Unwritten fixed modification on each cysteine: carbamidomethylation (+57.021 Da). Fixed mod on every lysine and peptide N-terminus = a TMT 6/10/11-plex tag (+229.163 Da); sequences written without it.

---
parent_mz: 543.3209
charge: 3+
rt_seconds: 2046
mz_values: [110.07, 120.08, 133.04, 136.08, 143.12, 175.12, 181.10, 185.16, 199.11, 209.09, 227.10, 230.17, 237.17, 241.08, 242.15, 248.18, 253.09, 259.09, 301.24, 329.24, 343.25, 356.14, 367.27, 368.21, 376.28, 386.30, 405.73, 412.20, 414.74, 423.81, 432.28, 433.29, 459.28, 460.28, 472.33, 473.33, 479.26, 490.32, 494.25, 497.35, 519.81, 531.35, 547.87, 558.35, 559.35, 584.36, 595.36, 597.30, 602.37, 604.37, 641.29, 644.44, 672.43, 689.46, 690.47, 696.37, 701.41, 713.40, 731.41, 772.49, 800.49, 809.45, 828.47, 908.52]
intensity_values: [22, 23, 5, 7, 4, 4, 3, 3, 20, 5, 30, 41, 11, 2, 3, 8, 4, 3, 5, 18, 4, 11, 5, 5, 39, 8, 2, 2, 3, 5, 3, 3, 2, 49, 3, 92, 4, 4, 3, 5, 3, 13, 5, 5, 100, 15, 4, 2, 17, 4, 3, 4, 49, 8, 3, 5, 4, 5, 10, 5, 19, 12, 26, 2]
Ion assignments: 376.28 y(1) +K | 473.33 y(2) +P | 237.17 y(2) 2+ | 602.37 y(3) +E | 731.41 y(4) +E | 828.47 y(5) +P | 414.74 y(5) 2+ | 329.24 b(1) +V | 460.28 b(2) +M | 559.35 b(3) +V | 672.43 b(4) +L | 800.49 b(5) +Q | 584.36 y(3)-H2O | 713.40 y(4)-H2O | 405.73 y(5)-H2O 2+ | 301.24 a(1) | 432.28 a(2) | 531.35 a(3) | 644.44 a(4) | 772.49 a(5) | 199.11 int. PE-CO | 209.09 int. PE-H2O | 227.10 int. PE | 241.08 int. EE-H2O | 242.15 int. LQ | 259.09 int. EE | 356.14 int. PEE | 230.17 intact tag
Peptide: VMVLQPEEPK, probability 99%
Mods: only the fixed ones
Formula: C68[13C]8H128N14[15N]2O20S
Theoretical neutral mass: 1626.9421 Da
Error: -0.7 ppm
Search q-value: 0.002
Source protein: Calsyntenin-1 (CLSTN1, O94985)
Protein's organism: Homo sapiens
Neutral mass: 1626.941 Da
Termini: one end was not made by the enzyme
Residues the ladder does not order: none

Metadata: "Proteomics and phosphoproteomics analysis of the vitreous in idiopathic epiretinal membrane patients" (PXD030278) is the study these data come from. organism=Homo sapiens. The digesting enzyme was trypsin. Mass spectrometer Orbitrap Exploris 480, fragmentation HCD.